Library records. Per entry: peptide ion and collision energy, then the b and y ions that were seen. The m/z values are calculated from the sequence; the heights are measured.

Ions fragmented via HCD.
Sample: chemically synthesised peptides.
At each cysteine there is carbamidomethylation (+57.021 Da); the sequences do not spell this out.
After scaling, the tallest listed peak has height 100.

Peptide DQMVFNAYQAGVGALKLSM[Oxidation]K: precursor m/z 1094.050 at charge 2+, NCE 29
147.113  16 "y1"
244.093  89 "b2"
375.133  100 "b3"
381.180  16 "y3"
474.202  50 "b4"
494.264  13 "y4"
621.270  14 "b5"
735.313  14 "b6"
806.350  34 "b7"
857.453  24 "y16^2"
863.502  34 "y8"
972.508  13 "y18^2"
1019.592  33 "y10"
1036.537  13 "y19^2"
1090.629  34 "y11"
1218.688  19 "y12"
1381.751  20 "y13"

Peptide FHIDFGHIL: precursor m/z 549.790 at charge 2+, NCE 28
132.102  1 "y1"
245.186  15 "y2"
285.135  89 "b2"
359.171  1 "b6^2"
382.245  5 "y3"
398.219  17 "b3"
427.701  100 "b7^2"
439.266  4 "y4"
476.256  37 "y8^2"
484.243  20 "b8^2"
513.246  7 "b4"
586.335  9 "y5"
660.314  2 "b5"
701.362  15 "y6"
717.336  14 "b6"
814.446  34 "y7"
854.394  21 "b7"
951.505  1 "y8"

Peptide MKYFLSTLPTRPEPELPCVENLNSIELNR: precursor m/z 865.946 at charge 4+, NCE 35
175.119  37 "y1"
260.143  33 "b2"
266.148  13 "y4^2"
289.162  16 "y2"
402.246  32 "y3"
423.206  35 "b3"
531.289  52 "y4"
570.274  13 "b4"
644.373  29 "y5"
683.359  13 "b5"
731.405  59 "y6"
770.391  5 "b6"
779.388  10 "y13^2"
782.913  7 "b13^2"
845.448  100 "y7"
871.438  6 "b7"
895.961  25 "b15^2"
952.503  23 "b16^2"
958.532  23 "y8"
984.522  12 "b8"
1072.575  32 "y9"
1081.045  5 "b18^2"
1081.575  9 "b9"
1110.578  6 "y28^3"
1201.617  19 "y10"
1300.686  9 "y11"
1338.724  5 "b11"
1557.769  4 "y13"
1564.819  5 "b13"

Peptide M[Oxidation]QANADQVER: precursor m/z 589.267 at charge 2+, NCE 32
175.119  19 "y1"
276.101  40 "b2"
304.162  12 "y2"
347.138  20 "b3"
403.230  12 "y3"
461.181  3 "b4"
531.289  29 "y4"
532.218  3 "b5"
646.315  33 "y5"
717.353  32 "y6"
831.396  71 "y7"
902.433  100 "y8"
1030.491  9 "y9"